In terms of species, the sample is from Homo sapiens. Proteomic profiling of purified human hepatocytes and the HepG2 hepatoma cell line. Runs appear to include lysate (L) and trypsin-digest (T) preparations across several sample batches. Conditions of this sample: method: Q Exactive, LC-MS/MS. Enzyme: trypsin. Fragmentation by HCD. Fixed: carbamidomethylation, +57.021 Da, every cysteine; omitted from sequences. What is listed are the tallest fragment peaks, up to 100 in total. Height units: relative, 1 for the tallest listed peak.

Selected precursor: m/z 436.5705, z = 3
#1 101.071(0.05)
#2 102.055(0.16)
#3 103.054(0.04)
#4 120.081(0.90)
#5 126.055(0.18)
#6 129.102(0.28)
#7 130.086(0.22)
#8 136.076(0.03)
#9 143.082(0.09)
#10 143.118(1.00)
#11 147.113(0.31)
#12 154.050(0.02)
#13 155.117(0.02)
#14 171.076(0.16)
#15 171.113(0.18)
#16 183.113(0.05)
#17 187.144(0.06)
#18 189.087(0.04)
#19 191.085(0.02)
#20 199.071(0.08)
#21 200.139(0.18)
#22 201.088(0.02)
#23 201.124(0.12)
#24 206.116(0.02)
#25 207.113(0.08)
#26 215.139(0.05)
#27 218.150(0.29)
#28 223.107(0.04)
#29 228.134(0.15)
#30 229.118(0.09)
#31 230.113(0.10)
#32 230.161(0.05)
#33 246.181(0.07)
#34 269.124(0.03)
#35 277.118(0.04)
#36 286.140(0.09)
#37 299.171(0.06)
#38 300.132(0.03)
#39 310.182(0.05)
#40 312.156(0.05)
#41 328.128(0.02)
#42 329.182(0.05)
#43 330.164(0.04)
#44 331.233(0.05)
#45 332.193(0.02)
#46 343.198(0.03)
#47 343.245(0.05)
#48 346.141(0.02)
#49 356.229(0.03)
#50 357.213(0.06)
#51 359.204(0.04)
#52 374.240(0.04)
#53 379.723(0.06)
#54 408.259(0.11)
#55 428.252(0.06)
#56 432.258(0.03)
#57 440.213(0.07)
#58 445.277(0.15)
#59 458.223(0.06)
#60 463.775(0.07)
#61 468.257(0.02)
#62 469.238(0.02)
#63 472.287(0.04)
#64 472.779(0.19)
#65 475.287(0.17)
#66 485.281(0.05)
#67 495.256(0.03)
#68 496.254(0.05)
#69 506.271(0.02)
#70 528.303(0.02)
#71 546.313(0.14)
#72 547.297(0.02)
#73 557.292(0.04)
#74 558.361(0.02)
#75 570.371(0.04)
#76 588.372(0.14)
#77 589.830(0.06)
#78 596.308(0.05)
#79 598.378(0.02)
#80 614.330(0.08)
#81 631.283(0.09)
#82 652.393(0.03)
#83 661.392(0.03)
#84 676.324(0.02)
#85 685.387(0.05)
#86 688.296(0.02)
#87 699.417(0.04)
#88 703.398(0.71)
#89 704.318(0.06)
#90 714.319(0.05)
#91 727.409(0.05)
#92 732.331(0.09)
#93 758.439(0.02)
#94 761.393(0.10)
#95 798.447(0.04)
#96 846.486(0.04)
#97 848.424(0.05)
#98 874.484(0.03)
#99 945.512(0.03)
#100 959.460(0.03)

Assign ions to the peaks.
147.113 is y(1) | 218.150 is y(2) | 331.233 is y(3) | 445.277 is y(4) | 558.361 is y(5) | 408.259 is y(7)++ | 472.779 is y(8)++ | 546.313 is y(9)++ | 589.830 is y(10)++ | 129.102 is y(1)-H2O | 130.086 is y(1)-NH3 | 200.139 is y(2)-H2O | 201.124 is y(2)-NH3 | 428.252 is y(4)-NH3 | 463.775 is y(8)-H2O++ | 199.071 is b(2)-H2O | 346.141 is b(3)-H2O | 631.283 is b(5)-H2O | 732.331 is b(6)-H2O | 959.460 is b(8)-H2O | 102.055 is a(1) | 189.087 is a(2) | 299.171 is int(NIA) | 329.182 is int(TIN) | 485.281 is int(RTIN) | 120.081 is immonium F

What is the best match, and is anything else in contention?
  ESFERTINIAK, 99%

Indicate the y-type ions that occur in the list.
y1, y2, y3, y4, y5, y7, y8, y9 and y10.

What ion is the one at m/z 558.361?
Ion: y(5). m/z: 558.361. Corresponds to the last 5 residues (INIAK), charge 1+.

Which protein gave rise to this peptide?
Multiple PDZ domain protein (MPDZ, O75970), residues 1003 to 1013.

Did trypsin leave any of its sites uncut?
missed=1; after R5.